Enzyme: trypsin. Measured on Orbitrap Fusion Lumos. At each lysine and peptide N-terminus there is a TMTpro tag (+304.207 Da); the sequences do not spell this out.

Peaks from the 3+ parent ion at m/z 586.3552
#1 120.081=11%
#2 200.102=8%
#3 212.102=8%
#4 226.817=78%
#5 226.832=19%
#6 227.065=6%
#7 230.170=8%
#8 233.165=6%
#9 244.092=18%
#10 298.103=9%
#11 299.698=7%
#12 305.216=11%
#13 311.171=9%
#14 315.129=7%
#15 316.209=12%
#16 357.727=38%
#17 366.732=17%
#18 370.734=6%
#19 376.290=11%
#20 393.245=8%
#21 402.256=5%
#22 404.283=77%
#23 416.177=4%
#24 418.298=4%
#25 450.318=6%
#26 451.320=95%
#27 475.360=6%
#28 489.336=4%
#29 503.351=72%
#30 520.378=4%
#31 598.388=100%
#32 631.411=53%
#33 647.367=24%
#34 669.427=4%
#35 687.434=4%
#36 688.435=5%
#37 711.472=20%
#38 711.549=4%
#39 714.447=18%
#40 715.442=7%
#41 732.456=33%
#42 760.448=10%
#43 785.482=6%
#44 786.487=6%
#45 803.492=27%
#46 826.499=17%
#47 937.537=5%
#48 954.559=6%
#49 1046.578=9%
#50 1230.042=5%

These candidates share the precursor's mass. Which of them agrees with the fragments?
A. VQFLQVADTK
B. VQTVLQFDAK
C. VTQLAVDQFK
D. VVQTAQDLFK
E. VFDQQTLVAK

Candidate D, VVQTAQDLFK.

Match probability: 99%
Peaks accounted for:
120.081 imm. F
200.102 AQ internal
244.092 QD internal
299.698 y2²⁺
305.216 cleaved tag
315.129 AQD internal
376.290 a1
404.283 b1
416.177 TAQD internal
451.320 y1
475.360 a2
503.351 b2
598.388 y2
631.411 b3
711.472 y3
714.447 b4-H2O
732.456 b4
785.482 b5-H2O
786.487 b5-H2O M+1
803.492 b5
826.499 y4
937.537 y5-NH3
954.559 y5
1046.578 b7